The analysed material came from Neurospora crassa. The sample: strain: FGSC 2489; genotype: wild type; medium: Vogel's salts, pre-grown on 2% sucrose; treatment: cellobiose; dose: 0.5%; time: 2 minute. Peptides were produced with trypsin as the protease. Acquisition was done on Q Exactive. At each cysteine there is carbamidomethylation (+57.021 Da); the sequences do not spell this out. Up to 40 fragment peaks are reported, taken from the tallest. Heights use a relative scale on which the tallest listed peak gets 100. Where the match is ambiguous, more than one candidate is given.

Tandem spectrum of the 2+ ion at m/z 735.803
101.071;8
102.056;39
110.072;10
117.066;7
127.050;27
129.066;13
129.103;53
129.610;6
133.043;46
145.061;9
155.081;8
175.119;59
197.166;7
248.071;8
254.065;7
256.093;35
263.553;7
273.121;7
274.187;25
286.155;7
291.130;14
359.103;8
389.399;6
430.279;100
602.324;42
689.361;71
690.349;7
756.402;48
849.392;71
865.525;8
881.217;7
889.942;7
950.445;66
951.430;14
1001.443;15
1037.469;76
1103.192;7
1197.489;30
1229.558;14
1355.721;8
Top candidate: GSECSTCSGDGVVR [very strong]
Molecular formula: C54H91N19O25S2 | Explained intensity: 71% | Cleavages seen: 10 of 13 | Taxon: Neurospora crassa | Observed mass: 1469.591 Da
Annotated peaks: 102.06 -> imm(E), 117.07 -> a2, 127.05 -> b2-H2O, 133.04 -> imm(C(cam)), 145.06 -> b2, 175.12 -> y1, 248.07 -> int CS, 256.09 -> b3-H2O, 274.19 -> y2, 430.28 -> y4, 602.32 -> y6, 689.36 -> y7, 849.39 -> y8, 950.45 -> y9, 1037.47 -> y10, 1197.49 -> y11